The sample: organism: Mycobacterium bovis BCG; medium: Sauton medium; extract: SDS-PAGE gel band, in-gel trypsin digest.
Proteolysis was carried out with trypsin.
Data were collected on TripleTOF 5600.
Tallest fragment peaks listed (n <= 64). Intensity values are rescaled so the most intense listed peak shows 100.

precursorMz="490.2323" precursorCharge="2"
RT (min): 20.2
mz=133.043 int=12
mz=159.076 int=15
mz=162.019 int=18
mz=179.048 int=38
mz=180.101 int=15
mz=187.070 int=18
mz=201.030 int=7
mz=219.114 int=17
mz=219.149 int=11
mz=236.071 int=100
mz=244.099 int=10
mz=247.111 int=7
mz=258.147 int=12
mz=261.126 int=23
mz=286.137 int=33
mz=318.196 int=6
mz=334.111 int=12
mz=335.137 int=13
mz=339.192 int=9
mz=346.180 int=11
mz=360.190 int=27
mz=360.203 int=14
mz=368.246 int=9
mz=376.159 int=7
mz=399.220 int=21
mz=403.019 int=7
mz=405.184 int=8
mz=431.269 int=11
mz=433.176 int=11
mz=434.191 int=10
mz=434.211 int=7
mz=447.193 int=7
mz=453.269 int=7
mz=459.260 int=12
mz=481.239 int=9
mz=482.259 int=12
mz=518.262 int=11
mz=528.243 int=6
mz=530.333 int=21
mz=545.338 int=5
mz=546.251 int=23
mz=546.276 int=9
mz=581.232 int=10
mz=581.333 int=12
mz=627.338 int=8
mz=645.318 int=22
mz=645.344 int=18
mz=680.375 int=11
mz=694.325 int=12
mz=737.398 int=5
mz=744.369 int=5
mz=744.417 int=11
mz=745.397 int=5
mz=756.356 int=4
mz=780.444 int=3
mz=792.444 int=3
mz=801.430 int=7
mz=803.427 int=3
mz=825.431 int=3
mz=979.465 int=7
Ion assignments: 236.071 (y2), 179.048 (y1), 286.137 (b3), 360.190 (int. VLM(+15.99)), 261.126 (int. LM(+15.99)), 546.251 (b5), 645.318 (b6), 399.220 (b4), 187.070 (b2), 219.114 (int. M(+15.99)V-CO), 159.076 (a2), 335.137 (y3), 133.043 (immonium C(cam)), 258.147 (a3), 459.260 (int. VLM(+15.99)V), 581.333 (b6-CH4SO), 482.259 (b5-CH4SO), 694.325 (y6), 346.180 (int. M(+15.99)VV), 744.417 (b7), 518.262 (a5), 581.232 (y5), 481.239 (prec-H2O++), 627.338 (b6-H2O), 979.465 (prec), 801.430 (b8), 247.111 (int. M(+15.99)V), 434.211 (y4), 528.243 (b5-H2O)
Top hit: DAVLM(+15.99)VVGC(+57.02)
Posterior probability: 99%
Other candidates: none in contention
Mods: oxidation on M5 and carbamidomethylation on C9 | Calculated mass: 978.4514 Da | Error: -1.4 ppm | Explained intensity: 66% | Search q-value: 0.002 | Order taken from the database: D1-A2